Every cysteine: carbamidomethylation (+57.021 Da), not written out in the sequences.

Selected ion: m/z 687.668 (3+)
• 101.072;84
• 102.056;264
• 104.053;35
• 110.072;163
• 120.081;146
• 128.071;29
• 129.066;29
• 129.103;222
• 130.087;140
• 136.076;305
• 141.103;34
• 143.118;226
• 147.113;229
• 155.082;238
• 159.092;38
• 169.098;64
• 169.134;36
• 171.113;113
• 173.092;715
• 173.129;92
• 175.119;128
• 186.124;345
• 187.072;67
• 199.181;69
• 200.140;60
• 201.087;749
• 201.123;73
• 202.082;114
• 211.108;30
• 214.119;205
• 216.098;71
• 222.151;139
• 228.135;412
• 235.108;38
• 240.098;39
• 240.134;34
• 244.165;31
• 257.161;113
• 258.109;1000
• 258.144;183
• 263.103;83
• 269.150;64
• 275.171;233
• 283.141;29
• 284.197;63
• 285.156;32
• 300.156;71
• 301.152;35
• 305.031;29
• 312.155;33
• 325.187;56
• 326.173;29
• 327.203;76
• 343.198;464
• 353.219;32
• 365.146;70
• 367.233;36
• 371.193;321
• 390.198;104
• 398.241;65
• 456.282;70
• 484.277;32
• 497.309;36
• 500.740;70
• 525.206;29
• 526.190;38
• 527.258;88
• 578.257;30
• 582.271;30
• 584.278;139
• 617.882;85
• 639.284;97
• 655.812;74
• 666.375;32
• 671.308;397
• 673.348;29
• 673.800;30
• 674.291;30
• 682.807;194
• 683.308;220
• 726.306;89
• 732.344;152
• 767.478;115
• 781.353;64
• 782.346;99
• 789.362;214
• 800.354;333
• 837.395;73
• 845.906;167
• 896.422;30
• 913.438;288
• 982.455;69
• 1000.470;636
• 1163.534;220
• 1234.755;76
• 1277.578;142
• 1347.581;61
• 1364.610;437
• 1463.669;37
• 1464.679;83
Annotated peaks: 101.072: immonium Q, 102.056: immonium E, 110.072: immonium H, 129.103: y1-H2O, 130.087: y1-NH3, 136.076: immonium Y, 143.118: internal GL-CO, 147.113: y1, 171.113: internal GL, 173.092: a2, 173.129: internal SL-CO, 186.124: internal NV-CO, 187.072: internal EG, 200.140: internal IN-CO, 201.087: b2, 201.123: internal SL, 202.082: internal SN, 214.119: internal NV, 228.135: internal IN, 240.098: b3-H2O, 257.161: y2-H2O, 258.109: b3, 258.144: y2-NH3, 275.171: y2, 283.141: internal NVS-H2O, 284.197: internal GLI, 300.156: internal EGL, 301.152: internal NVS, 327.203: internal INV, 343.198: a4, 365.146: internal SNY, 371.193: b4, 390.198: y3, 398.241: internal GLIN, 456.282: a5, 484.277: b5, 500.740: y9²⁺, 527.258: y4, 582.271: y10²⁺, 584.278: y5, 671.308: y6, 673.800: y12-H2O²⁺, 674.291: y12-NH3²⁺, 682.807: y12²⁺, 683.308: y12²⁺ 13C, 732.344: y13²⁺, 782.346: y7-H2O, 789.362: y14²⁺, 800.354: y7, 837.395: y15-NH3²⁺, 845.906: y15²⁺, 913.438: y8, 982.455: y9-H2O, 1000.470: y9, 1163.534: y10, 1277.578: y11, 1347.581: y12-NH3, 1364.610: y12, 1463.669: y13
Peptide call: AEGLINVSNYSLESGHDQK
ID confidence: 99%
Other possibilities: nothing close
Molecular formula: C87H137N25O33
Matched intensity: 82%
Protein match: Connector enhancer of kinase suppressor of ras 1 (CNKSR1, Q969H4)
Location: 447-465
Protein's organism: Homo sapiens
Measured neutral mass: 2059.982 Da

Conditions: Sample: Homo sapiens. The sample: material: bladder tissue; method: LC-MS/MS, Q Exactive HF. The protein sample was treated with trypsin for digestion. The technique used to fragment the peptides was HCD.